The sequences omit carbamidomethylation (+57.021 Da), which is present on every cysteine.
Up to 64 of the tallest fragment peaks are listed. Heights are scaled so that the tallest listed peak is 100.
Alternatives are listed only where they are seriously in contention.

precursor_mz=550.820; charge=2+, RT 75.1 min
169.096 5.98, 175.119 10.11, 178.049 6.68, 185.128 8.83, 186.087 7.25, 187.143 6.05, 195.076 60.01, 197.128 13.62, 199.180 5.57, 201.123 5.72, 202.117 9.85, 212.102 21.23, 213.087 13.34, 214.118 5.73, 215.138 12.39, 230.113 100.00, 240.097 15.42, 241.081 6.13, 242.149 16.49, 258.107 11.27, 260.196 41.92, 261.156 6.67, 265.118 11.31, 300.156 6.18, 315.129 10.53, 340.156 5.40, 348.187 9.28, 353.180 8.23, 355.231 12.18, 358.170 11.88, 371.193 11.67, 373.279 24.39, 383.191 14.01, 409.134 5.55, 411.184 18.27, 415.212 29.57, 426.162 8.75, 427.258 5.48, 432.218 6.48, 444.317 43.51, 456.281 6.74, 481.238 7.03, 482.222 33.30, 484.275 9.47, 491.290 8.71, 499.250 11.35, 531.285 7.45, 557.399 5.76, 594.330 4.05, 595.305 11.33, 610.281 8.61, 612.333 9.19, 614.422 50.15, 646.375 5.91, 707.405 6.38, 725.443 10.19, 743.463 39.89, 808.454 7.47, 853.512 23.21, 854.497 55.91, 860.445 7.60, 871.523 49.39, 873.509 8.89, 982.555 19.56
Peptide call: TQQEGIALLK (confident, 99%)
Molecular formula: C48H85N13O16
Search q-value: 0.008
Observed mass: 1099.625 Da
Order taken from the database: T1-Q2, L9-K10
Peak labels: 185.13 = int(IA) | 202.12 = a2+ | 212.10 = b2-H2O+ | 213.09 = b2-NH3+ | 230.11 = b2+ | 240.10 = int(QE-H2O) | 242.15 = int(GIA) | 258.11 = int(QE) | 260.20 = y2+ | 300.16 = int(EGI) | 315.13 = int(QEG) | 355.23 = int(GIAL) | 358.17 = b3+ | 371.19 = int(EGIA) | 373.28 = y3+ | 427.26 = y8-H2O++ | 444.32 = y4+ | 491.29 = y9-H2O++ | 557.40 = y5+ | 614.42 = y6+ | 743.46 = y7+ | 853.51 = y8-H2O+ | 854.50 = y8-NH3+ | 871.52 = y8+ | 982.56 = y9-NH3+

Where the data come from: Cleavage enzyme: trypsin. The data come from Q Exactive.